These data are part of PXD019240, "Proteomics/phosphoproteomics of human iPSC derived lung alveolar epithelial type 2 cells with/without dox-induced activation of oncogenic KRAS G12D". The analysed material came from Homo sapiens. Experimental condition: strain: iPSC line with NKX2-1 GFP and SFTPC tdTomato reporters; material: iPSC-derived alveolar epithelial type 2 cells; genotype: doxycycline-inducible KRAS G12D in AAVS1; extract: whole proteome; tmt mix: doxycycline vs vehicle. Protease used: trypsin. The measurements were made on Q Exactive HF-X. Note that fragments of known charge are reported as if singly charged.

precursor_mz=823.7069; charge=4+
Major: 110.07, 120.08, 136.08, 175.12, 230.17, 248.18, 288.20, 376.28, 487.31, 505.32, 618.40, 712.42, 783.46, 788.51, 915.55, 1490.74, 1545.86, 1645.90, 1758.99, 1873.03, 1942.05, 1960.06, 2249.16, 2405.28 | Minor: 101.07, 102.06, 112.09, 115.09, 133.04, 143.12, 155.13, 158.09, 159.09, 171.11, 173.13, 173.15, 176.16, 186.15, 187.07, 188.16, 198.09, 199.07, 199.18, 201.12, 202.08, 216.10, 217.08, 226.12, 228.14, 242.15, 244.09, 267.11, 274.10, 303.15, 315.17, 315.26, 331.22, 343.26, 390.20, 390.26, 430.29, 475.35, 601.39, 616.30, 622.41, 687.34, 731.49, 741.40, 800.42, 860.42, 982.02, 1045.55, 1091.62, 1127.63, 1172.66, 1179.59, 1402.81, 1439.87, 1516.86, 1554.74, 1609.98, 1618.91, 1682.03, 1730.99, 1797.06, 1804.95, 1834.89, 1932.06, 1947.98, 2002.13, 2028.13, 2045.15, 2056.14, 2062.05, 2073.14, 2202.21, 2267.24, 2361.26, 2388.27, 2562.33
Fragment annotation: y1 +K(tmt) = 376.28, y2 +E = 505.32, y3 +L = 618.40, y4 +L = 731.49, y5 +G = 788.51, y8 +SSE = 1091.62, b1 +(tmt)-L = 343.26, b2 +S = 430.29, b3 +G = 487.31, b5 +PQ = 712.42, b6 +A = 783.46, b8 +FD = 1045.55, b9 +K(tmt) = 1402.81, b10 +N = 1516.86, b11 +E = 1645.90, b12 +I = 1758.99, b13 +N = 1873.03, b14 +S = 1960.06, b15 +L = 2073.14, b14-H2O = 1942.05, a1 = 315.26, a12 = 1730.99, a14 = 1932.06, a15 = 2045.15, internal GL-CO = 143.12, internal GL = 171.11, internal SL-CO = 173.13, internal EG = 187.07, internal QS-H2O = 198.09, internal SE-H2O = 199.07, internal SL = 201.12, internal NS = 202.08, internal QS = 216.10, internal SE = 217.08, internal PQ = 226.12, internal IN = 228.14, internal LQ = 242.15, internal NE = 244.09, internal SEG = 274.10, internal INS = 315.17, imm. Q = 101.07, imm. E = 102.06, imm. F = 120.08, tag ion = 230.17
Possible identities:
  (tmt)-LSGPQAFDK(tmt)NEINSLQSSEGLLEK(tmt) | 0.99
PTMs: a TMT 6/10/11-plex tag on the N-terminus, a TMT 6/10/11-plex tag on K9 and a TMT 6/10/11-plex tag on K24 | Molecular formula: C136[13C]12H242N33[15N]3O47 | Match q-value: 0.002 | Taxon: Homo sapiens | Order not shown by the fragments: P4-Q5, F7-D8, S17-E19